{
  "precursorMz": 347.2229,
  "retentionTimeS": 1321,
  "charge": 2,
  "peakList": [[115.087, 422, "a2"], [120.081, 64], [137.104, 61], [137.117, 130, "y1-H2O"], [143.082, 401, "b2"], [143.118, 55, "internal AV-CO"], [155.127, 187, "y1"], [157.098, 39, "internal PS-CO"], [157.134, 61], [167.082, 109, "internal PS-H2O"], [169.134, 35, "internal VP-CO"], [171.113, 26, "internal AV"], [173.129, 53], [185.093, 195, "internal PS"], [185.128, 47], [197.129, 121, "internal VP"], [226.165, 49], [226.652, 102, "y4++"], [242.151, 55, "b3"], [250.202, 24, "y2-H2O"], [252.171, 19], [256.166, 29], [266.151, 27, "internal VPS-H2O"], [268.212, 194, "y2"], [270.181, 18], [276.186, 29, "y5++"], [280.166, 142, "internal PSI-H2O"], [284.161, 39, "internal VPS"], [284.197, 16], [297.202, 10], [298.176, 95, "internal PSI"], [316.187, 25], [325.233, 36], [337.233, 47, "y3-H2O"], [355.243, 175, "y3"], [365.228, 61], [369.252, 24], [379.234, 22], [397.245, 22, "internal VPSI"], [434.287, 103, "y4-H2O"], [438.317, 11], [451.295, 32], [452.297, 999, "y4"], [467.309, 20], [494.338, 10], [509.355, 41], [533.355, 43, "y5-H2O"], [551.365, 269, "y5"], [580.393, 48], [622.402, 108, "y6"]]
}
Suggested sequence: AAVPSIK(+8.01)
Match confidence: secure
PTMs: a heavy SILAC label on K7; Calculated monoisotopic mass: 692.4312 Da; Mass error: +0.0 ppm; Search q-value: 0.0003; From protein: Phosphoglycerate kinase 1 (PGK1, P00558); Protein positions: 42-48

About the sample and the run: The sample is from Homo sapiens. Conditions of this sample: strain: MKN-74; material: cells; health: stomach cancer; fraction: fraction 7. Cleaved with trypsin. Instrument = Q Exactive; fragmentation = HCD.